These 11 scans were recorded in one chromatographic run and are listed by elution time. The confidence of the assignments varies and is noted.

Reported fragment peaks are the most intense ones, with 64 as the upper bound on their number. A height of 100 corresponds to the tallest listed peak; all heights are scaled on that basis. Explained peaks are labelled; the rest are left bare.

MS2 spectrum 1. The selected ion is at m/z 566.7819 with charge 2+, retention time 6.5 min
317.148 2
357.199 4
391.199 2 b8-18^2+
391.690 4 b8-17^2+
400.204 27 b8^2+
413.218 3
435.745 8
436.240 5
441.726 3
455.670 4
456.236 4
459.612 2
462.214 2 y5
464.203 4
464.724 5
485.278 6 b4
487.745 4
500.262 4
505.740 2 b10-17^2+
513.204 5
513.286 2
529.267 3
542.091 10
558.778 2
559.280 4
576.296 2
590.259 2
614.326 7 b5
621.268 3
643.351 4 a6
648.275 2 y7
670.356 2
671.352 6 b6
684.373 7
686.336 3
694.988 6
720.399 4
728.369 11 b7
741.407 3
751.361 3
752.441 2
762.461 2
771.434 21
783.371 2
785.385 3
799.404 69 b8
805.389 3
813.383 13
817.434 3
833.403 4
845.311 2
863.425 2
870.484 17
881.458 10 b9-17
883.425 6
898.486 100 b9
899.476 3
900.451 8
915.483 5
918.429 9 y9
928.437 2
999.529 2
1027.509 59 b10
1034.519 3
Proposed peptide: TINREGGAVES - almost certain

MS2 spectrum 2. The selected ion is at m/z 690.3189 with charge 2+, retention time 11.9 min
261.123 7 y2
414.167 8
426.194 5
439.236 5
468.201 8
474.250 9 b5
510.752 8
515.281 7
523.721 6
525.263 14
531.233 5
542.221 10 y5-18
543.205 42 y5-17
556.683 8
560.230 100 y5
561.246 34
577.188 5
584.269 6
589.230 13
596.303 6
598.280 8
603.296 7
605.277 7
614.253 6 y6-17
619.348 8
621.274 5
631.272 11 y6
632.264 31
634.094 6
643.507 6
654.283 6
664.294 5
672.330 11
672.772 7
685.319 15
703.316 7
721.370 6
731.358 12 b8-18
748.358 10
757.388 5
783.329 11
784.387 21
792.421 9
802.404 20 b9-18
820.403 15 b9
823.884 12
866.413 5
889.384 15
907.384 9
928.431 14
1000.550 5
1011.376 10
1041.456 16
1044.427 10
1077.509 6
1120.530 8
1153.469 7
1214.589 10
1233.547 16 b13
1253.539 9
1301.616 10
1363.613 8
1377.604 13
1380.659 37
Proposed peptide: VSISSSTSAPSDNQ - highly likely

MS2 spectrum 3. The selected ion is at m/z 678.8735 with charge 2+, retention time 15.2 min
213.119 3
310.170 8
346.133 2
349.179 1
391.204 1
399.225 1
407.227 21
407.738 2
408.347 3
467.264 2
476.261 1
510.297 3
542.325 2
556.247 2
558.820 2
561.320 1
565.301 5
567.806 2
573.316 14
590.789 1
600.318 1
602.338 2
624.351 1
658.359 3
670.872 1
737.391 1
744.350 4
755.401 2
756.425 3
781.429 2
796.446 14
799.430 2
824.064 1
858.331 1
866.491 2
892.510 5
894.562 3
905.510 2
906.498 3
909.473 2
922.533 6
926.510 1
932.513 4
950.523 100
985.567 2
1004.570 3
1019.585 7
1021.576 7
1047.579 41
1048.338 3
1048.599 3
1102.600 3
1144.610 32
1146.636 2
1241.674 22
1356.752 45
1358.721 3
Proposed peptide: no confident match

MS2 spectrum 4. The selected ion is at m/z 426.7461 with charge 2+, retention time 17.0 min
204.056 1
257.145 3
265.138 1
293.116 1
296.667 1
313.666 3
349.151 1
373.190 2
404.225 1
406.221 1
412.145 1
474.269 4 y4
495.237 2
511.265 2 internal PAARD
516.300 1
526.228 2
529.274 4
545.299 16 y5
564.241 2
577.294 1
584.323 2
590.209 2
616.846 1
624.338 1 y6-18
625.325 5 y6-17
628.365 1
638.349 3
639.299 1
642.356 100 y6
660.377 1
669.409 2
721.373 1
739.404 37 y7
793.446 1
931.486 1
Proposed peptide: LPPAARDL - almost certain

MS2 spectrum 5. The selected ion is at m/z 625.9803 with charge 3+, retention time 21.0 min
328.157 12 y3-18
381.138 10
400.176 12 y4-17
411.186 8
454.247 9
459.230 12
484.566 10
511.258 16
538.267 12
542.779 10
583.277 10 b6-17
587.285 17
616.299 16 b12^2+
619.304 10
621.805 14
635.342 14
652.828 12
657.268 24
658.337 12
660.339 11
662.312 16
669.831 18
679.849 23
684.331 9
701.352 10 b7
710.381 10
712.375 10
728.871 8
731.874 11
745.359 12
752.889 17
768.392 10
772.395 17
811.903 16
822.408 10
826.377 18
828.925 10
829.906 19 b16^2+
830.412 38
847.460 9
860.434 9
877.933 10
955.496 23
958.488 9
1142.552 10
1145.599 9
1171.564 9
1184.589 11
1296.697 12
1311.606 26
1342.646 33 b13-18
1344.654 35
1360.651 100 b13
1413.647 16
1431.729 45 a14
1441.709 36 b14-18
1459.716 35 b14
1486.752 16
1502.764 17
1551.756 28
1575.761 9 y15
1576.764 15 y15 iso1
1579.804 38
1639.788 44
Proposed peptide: TAQDALTSVKESEVAQQA - about even

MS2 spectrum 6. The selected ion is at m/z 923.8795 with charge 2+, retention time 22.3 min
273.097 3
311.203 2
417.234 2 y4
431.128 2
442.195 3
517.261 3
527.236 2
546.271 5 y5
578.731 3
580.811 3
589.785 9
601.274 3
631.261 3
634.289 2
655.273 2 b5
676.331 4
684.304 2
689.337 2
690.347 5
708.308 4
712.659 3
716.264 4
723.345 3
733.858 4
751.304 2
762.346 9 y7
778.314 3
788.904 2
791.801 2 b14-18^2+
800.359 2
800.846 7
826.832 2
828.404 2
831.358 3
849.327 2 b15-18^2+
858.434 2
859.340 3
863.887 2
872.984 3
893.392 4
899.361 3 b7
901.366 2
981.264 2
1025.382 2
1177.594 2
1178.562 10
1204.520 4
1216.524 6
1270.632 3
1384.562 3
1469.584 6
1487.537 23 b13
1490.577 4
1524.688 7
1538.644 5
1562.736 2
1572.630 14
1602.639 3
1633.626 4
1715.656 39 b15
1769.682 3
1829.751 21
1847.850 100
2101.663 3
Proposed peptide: SYKM(ox)EDEADSEEGLDL - more likely than not

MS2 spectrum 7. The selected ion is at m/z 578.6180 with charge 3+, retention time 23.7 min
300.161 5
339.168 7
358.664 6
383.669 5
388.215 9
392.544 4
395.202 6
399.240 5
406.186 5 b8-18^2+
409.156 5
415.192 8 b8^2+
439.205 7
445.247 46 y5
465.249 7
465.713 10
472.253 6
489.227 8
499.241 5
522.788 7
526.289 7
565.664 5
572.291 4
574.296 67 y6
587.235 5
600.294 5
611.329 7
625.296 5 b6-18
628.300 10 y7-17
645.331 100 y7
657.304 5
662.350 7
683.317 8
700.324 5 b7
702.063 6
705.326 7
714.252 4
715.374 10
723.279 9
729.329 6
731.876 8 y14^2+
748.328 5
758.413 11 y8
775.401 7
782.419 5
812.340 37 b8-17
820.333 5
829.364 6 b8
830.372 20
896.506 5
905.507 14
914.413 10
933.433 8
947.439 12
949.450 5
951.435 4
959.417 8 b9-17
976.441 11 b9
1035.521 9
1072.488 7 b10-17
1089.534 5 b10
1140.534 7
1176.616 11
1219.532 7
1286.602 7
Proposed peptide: AEAQDKGEFLAEGGGVR - about even

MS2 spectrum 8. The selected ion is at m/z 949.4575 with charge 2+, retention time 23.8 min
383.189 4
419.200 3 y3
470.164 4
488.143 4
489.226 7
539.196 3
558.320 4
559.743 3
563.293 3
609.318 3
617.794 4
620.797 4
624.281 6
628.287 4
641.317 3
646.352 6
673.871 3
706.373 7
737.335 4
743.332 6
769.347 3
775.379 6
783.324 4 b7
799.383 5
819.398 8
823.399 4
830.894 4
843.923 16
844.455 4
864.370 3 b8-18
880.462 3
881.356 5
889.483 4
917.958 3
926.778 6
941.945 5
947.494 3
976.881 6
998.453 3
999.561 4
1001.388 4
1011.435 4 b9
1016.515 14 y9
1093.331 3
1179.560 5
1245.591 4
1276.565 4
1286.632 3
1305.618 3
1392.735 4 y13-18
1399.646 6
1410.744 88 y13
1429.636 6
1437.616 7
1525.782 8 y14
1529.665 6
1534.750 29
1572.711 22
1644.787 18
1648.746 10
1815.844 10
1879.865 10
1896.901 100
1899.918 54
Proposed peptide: EENDPPTVELQGGLM(ox)PR - less likely

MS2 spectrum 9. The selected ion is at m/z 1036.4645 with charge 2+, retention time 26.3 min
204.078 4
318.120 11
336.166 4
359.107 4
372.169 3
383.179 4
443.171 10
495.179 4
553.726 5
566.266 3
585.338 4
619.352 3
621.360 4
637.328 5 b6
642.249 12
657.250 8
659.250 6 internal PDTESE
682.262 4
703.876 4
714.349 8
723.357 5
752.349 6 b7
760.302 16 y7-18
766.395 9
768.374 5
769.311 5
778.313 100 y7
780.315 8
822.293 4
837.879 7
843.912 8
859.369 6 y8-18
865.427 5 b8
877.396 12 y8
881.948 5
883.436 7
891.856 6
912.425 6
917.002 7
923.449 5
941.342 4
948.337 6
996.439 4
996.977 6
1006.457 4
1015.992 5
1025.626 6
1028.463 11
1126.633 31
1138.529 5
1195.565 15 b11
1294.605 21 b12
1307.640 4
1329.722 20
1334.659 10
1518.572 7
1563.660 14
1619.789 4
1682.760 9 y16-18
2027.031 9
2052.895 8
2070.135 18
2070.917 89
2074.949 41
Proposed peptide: EEIPPADLSDQVPDTESET - highly likely

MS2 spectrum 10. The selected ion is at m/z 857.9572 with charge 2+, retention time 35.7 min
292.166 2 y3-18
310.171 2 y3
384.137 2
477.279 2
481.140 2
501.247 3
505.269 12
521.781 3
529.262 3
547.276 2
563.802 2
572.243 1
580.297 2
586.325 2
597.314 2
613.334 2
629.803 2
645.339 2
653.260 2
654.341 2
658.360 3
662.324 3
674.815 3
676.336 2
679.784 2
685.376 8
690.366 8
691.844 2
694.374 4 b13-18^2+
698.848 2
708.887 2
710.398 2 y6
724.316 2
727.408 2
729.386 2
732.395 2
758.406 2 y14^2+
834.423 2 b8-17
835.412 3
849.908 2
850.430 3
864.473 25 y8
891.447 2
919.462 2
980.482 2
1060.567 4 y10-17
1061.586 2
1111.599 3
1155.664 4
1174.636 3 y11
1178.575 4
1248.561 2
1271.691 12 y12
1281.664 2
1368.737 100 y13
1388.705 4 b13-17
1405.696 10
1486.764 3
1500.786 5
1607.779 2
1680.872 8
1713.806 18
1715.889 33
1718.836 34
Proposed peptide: QAFPPPNVPGPRFPPP - almost certain

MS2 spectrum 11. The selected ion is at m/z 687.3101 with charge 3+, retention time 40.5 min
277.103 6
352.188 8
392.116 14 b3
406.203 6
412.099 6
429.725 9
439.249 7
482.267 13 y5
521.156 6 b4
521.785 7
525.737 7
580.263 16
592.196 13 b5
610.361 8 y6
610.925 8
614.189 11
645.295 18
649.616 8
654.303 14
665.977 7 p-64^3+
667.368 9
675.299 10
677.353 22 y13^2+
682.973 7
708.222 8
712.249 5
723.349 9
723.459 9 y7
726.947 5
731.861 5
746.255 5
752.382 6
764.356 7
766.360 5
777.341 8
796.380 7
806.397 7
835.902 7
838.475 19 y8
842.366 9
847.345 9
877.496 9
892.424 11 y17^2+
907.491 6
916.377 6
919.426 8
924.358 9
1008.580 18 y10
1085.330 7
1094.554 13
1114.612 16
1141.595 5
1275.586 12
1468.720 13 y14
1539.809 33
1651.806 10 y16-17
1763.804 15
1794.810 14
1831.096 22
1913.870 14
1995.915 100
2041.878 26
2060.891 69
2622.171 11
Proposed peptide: M(ox)EDEADSEEGLDLKGGHVI - almost certain

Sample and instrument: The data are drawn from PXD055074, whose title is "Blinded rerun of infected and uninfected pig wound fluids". Source organism: Sus scrofa domesticus. Sample details: material: wound fluid from dressing; time: 24 hours post infection (day 1); extract: endogenous peptides (30 kDa filtrate). Enzyme used for proteolysis: trypsin. Measured on timsTOF HT.